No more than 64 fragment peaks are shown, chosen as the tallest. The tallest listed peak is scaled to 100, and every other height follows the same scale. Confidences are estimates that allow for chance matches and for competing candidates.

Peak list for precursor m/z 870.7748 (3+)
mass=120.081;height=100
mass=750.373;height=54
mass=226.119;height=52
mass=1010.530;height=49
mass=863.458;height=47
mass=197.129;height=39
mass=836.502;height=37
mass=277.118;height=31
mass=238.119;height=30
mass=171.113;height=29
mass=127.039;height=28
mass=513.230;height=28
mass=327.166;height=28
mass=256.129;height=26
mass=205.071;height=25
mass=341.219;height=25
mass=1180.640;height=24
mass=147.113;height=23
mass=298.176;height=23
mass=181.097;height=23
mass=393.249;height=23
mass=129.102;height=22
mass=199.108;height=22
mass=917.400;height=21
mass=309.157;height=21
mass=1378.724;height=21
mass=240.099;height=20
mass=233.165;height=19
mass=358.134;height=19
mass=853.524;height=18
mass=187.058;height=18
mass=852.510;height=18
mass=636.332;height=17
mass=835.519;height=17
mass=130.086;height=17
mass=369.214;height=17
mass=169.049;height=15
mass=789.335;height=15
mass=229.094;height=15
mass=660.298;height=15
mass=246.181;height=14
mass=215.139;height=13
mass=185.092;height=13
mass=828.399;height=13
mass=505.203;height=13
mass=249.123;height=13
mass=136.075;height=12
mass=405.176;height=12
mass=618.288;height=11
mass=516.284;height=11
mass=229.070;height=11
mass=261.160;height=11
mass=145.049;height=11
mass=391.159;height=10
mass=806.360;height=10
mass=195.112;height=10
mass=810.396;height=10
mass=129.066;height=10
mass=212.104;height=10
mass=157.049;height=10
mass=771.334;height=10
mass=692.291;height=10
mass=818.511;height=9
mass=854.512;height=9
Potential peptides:
1. LTTPQTGEFEQPTGLFINNEFVK (prob. 99%)
Mods: none
Molecular formula: C119H180N28O38
Calculated mass: 2609.3013 Da
Cleavages seen: 11 of 22
From protein: Aldehyde dehydrogenase (AA0117_g380, A0A177DRV2)
Location: 6-28
Precursor neutral mass: 2609.303 Da
Order not shown by the fragments: L1-T2, T3-E8, F9-Q11, P12-T13, G14-L15, N19-E20
Annotated peaks: 147.113 [y1]; 246.181 [y2]; 393.249 [y3]; 197.129 [y3^2]; 636.332 [y5]; 750.373 [y6]; 863.458 [y7]; 1010.530 [y8]; 1180.640 [y10]; 1378.724 [y12]; 215.139 [b2]; 828.399 [b8]; 129.102 [y1-H2O]; 130.086 [y1-NH3]; 298.176 [b3-H2O]; 810.396 [b8-H2O]; 238.119 [int(PTG-H2O)]; 256.129 [int(PTG)]; 309.157 [int(TPQ-H2O)]; 327.166 [int(TPQ)]; 358.134 [int(NNE)]; 369.214 [int(PTGL)]; 391.159 [int(NEF)]; 405.176 [int(FEQ)]; 505.203 [int(NNEF)]; 513.230 [int(PQTGE)]; 516.284 [int(PTGLF)]; 660.298 [int(PQTGEF)]; 120.081 [imm(F)]

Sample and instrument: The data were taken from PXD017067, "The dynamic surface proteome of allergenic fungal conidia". Sample details: organism: Alternaria alternata; material: resting conidia. Cleaved with trypsin. The spectra were recorded on Q Exactive.